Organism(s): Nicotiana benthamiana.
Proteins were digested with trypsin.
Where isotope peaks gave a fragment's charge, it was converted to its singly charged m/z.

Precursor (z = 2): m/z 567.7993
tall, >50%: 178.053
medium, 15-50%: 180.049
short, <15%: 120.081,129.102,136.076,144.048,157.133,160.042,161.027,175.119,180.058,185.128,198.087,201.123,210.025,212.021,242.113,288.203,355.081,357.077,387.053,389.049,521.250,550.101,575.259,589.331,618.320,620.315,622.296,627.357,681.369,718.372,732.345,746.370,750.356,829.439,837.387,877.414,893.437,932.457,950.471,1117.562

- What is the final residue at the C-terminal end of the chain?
  Arginine, symbol R.

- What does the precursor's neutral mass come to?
  Using (m/z − 1.00728) × 2, the mass is 1133.584 Da.

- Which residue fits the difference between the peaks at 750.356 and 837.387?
  The observed gap, 87.031, agrees with the residue mass of serine (S), 87.032.

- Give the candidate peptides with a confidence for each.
    AILSQTC[+57.0215]SVR 99%

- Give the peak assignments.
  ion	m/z
y1	175.119
y4	521.250
y5	622.296
y6	750.356
y7	837.387
y8	950.471
b2	185.128
y6-18	732.345
y8-18	932.457
a2	157.133

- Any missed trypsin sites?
  Zero missed sites.

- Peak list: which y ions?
  y1, y4, y5, y6, y7 and y8.

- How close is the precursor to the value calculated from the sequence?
  Theoretical m/z 567.8004; mass error -2.0 ppm.